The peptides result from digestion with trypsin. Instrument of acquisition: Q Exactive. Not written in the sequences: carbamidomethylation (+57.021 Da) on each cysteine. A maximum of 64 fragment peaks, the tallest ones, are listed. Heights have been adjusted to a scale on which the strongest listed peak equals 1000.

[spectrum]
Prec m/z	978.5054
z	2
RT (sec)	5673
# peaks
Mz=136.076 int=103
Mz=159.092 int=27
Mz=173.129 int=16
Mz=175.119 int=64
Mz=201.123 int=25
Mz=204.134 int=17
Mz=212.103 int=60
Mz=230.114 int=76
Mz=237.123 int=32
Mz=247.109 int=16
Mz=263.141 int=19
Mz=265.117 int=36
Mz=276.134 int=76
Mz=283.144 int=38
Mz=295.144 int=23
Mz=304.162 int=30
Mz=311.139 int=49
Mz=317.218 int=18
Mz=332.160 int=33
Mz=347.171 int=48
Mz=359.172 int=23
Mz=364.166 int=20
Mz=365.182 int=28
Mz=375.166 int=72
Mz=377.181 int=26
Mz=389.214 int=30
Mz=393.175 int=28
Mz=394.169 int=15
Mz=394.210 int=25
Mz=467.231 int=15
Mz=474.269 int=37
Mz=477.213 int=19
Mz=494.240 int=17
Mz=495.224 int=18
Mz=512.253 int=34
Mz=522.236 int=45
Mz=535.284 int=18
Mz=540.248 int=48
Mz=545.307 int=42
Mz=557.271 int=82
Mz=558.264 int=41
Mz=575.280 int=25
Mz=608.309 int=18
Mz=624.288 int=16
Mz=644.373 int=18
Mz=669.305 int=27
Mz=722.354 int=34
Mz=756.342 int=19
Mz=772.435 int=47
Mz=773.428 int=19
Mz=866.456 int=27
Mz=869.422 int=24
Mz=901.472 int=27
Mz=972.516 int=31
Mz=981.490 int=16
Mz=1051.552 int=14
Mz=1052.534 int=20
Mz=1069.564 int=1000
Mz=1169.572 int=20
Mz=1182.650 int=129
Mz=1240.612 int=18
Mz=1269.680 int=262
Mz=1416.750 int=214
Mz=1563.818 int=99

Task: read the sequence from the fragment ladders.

Precursor m/z 978.5054, charge 2+, neutral mass 1954.996 Da.

With water plus a proton (19.018) as the starting point, the y ladder from the C-terminus reads:
y1 175.119: +156.101 = R
y2 304.162: +129.043 = E
y4 474.269: +170.107 = a gap that could be A + V, or G + L/I
y5 545.307: +71.038 = A
y6 644.373: +99.066 = V
y7 772.435: +128.062 = Q
y8 901.472: +129.037 = E
y9 972.516: +71.044 = A
y10 1069.564: +97.048 = P
y11 1182.650: +113.086 = L/I
y12 1269.680: +87.030 = S
y13 1416.750: +147.070 = F
y14 1563.818: +147.068 = F
Subtract the last y ion from the whole peptide (MH+): 392.19 = an unread stretch

With a proton (1.007) as the starting point, the b ladder from the N-terminus reads:
b ion 230.114: +229.107 = a gap that could be Q + T
b ion 393.175: +163.061 = Y
b ion 540.248: +147.073 = F

Together the steps give {229.107}YFFSLPAEQVA{170.107}ER, with each open stretch written as its mass. Any L could be I.

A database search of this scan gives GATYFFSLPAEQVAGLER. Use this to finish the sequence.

The gap of 229.107 is GAT, calculated 229.106.
The gap of 170.107 is GL, calculated 170.106.
Calculated mass 1954.979 Da; observed 1954.996 Da.

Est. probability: 90%
Identified fragments:
- y1, 175.119
- y2, 304.162
- y4, 474.269
- y5, 545.307
- y6, 644.373
- y7, 772.435
- y8, 901.472
- y9, 972.516
- y10, 1069.564
- y10++, 535.284
- y11, 1182.650
- y12, 1269.680
- y13, 1416.750
- y14, 1563.818
- b3, 230.114
- b4, 393.175
- b5, 540.248
- y10-H2O, 1051.552
- y10-NH3, 1052.534
- b3-H2O, 212.103
- b4-H2O, 375.166
- b5-H2O, 522.236
- b6-H2O, 669.305
- b7-H2O, 756.342
- b8-H2O, 869.422
- a4, 365.182
- a5, 512.253
- internal SL-CO, 173.129
- internal SL, 201.123
- internal TY-CO, 237.123
- internal TY-H2O, 247.109
- internal TY, 265.117
- internal YF-CO, 283.144
- internal FF, 295.144
- internal YF, 311.139
- imm(Y), 136.076